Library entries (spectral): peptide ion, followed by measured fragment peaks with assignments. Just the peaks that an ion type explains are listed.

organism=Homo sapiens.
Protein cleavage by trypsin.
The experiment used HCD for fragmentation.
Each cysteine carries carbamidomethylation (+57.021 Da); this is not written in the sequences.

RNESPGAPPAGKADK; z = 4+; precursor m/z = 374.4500
-----
{127.088, 39} = int. PG-CO
{129.104, 144} = y1-H2O
{130.087, 60} = y1-NH3
{141.103, 63} = int. AP-CO
{147.114, 116} = y1
{155.083, 296} = int. PG
{169.099, 62} = int. AP
{186.125, 36} = int. GK
{226.120, 317} = int. PGA
{254.128, 58} = b2-NH3
{261.820, 38} = y8^3
{271.154, 329} = b2
{323.174, 203} = int. PGAP
{333.180, 70} = y3
{334.693, 69} = y7-H2O^2
{336.857, 304} = y11^3
{343.698, 188} = y7^2
{354.217, 52} = int. PAGK
{372.201, 329} = a3
{383.171, 46} = b3-NH3
{383.220, 189} = y8-H2O^2
{392.225, 949} = y8^2
{400.197, 1000} = b3
{451.273, 57} = int. PPAGK
{456.255, 46} = y10^2
{459.235, 223} = a4
{469.219, 192} = b4-H2O
{487.230, 588} = b4
{504.783, 175} = y11^2
{518.298, 126} = y5
{540.281, 74} = int. PAGKAD
{589.336, 144} = y6
{641.306, 174} = b6
{668.378, 73} = y7-H2O
{686.389, 568} = y7
{783.443, 444} = y8
{854.474, 39} = y9
{911.503, 94} = y10
-----
Confidence: very high

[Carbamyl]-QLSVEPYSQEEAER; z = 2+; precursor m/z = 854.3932
-----
{187.108, 26} = int. SV
{229.118, 24} = int. VE
{285.155, 267} = b2
{316.150, 36} = int. SVE
{354.176, 407} = b3-H2O
{372.185, 127} = b3
{375.197, 38} = y3
{429.233, 72} = int. LSVE
{453.244, 284} = b4-H2O
{471.251, 52} = b4
{504.240, 38} = y4
{554.748, 80} = y9^2
{600.294, 24} = b5
{633.281, 40} = y5
{761.339, 32} = y6
{848.371, 84} = y7
{1011.436, 37} = y8
{1091.463, 31} = y9-NH3
{1108.488, 1000} = y9
{1219.522, 62} = y10-H2O
{1237.531, 493} = y10
{1336.599, 129} = y11
{1423.632, 151} = y12
{1536.717, 82} = y13
-----
Confidence: very high